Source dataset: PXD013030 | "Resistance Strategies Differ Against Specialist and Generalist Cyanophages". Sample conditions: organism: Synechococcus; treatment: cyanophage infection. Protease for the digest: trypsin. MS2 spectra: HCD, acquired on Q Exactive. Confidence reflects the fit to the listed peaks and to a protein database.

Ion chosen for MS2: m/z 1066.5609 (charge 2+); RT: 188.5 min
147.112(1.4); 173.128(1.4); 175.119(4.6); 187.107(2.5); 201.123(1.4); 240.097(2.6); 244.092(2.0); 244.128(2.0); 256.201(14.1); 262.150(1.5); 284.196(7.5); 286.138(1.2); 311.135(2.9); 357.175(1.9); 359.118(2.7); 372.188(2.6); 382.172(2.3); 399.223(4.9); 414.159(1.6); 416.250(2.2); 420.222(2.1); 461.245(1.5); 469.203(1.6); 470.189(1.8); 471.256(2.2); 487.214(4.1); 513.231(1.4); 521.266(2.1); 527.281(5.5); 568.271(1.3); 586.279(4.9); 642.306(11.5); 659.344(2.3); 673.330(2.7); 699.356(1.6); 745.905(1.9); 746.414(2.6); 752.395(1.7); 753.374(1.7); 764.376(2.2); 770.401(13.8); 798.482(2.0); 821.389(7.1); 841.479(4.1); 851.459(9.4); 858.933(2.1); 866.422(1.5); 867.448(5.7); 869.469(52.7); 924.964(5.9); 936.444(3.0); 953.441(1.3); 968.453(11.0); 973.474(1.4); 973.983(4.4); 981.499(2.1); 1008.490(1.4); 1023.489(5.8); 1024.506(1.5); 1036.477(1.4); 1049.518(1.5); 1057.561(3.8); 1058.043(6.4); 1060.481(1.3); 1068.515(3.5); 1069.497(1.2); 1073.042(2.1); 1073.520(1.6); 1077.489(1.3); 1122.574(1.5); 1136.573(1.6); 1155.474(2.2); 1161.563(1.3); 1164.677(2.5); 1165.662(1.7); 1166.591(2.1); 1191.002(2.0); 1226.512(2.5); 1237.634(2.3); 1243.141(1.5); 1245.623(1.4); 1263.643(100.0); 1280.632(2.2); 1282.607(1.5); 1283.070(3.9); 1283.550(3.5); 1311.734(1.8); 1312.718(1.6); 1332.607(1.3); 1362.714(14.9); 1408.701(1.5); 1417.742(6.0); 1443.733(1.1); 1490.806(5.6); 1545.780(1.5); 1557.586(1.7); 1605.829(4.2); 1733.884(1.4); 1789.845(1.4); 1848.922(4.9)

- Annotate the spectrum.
    175.12 y1
  244.09 int(DQ)
  244.13 int(DK)
  256.20 a2
  262.15 y2
  284.20 b2
  357.18 int(IDQ)
  359.12 int(DQD)
  372.19 int(QDK)
  399.22 b3
  420.22 y4
  471.26 int(QDKV)
  487.21 int(DQDK)
  521.27 y5
  527.28 b4
  642.31 b5
  745.91 y14(2+)
  746.41 y14(2+) M+1
  752.40 b6-18
  753.37 b6-17
  764.38 y7
  770.40 b6
  821.39 y8
  841.48 a7
  851.46 b7-18
  858.93 y16-17(2+)
  867.45 y16(2+)
  869.47 b7
  924.96 y17(2+)
  968.45 y9
  981.50 y18(2+)
  1049.52 y10-18
  1057.56 p-18(2+)
  1058.04 p-17(2+)
  1166.59 y11
  1245.62 y12-18
  1263.64 y12
  1311.73 b11
  1362.71 y13
  1490.81 y14
  1605.83 y15
  1733.88 y16
  1848.92 y17

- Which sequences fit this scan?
  [Carbamidomethyl]-LIDQDKVPVVFGGWTSASR 0.85

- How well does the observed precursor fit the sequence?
  Taking 1066.5604 as the calculated m/z, the error equals +0.5 ppm.

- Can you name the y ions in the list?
  y1, y2, y4, y5, y7, y8, y9, y11, y12, y13, y14, y15, y16, y17 and y18.

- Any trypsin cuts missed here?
  1 in total, after K6.

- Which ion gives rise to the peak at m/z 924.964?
  The signal at m/z 924.964 is annotated y17(2+): the last 17 residues (DQDKVPVVFGGWTSASR), charge 2+.